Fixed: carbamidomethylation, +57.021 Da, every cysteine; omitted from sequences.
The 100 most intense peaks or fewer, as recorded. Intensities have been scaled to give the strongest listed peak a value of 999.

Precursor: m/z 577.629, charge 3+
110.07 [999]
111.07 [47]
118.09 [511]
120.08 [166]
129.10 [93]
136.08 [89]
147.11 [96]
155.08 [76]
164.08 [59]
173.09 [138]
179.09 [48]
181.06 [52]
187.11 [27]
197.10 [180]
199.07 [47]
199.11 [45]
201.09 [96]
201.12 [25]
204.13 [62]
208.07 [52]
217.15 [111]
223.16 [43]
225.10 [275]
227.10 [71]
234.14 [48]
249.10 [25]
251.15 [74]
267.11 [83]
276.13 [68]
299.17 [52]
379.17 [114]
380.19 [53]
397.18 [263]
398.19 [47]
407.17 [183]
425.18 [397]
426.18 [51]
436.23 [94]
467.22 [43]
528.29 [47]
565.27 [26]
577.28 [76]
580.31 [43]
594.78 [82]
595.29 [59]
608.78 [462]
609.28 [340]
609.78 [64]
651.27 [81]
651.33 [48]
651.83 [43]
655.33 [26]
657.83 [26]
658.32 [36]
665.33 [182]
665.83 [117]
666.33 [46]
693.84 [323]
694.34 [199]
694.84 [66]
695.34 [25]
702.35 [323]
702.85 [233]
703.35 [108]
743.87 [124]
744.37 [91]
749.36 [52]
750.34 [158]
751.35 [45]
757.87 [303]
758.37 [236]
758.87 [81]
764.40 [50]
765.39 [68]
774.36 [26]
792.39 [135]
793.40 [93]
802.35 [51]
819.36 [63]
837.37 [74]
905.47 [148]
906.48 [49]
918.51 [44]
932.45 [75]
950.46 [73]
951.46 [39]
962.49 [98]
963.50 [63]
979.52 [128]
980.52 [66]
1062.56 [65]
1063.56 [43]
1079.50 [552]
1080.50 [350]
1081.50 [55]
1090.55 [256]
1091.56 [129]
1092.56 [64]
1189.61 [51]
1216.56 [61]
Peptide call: AESHPEVSIEHLGQVV (prob. 99%)
PTMs: none; Molecular formula: C75H119N21O26; Monoisotopic mass: 1729.8635 Da; Bonds covered: 12 of 15; Protein's organism: Homo sapiens; Precursor neutral mass: 1729.865 Da
Fragment ions:
- y1, 118.09
- y2, 217.15
- b2, 201.09
- b4, 425.18
- b6, 651.27
- b7, 750.34
- b8, 837.37
- b9, 950.46
- b10, 1079.50
- b11, 1216.56
- b11++, 608.78
- b12++, 665.33
- b13++, 693.84
- b14++, 757.87
- y7-NH3, 764.40
- b4-H2O, 407.17
- b8-H2O, 819.36
- b9-H2O, 932.45
- a2, 173.09
- a4, 397.18
- int(VS), 187.11
- int(SH-CO), 197.10
- int(PE-CO), 199.11
- int(SI), 201.12
- int(HL-CO), 223.16
- int(SH), 225.10
- int(PE), 227.10
- int(EH-H2O), 249.10
- int(HL), 251.15
- int(EH), 267.11
- int(LGQ), 299.17
- int(IEH), 380.19
- int(HLGQ), 436.23
- int(SIEH), 467.22
- int(PEVSIE), 655.33
- imm(H), 110.07
- imm(H) isotope, 111.07
- a4 isotope, 398.19
- b4 isotope, 426.18
- b11++ isotope, 609.28
- b11++ 2nd isotope, 609.78
- b12++ isotope, 665.83
- b12++ 2nd isotope, 666.33
- b13++ isotope, 694.34
- b13++ 2nd isotope, 694.84
- b13++ 3rd isotope, 695.34
- b7 isotope, 751.35
- b14++ isotope, 758.37
- b14++ 2nd isotope, 758.87
- b9 isotope, 951.46
- b10 isotope, 1080.50
- b10 2nd isotope, 1081.50

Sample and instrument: The specimen is from Homo sapiens. Experimental condition: material: sputum. Protease used: trypsin. Analysis was carried out on Q Exactive HF.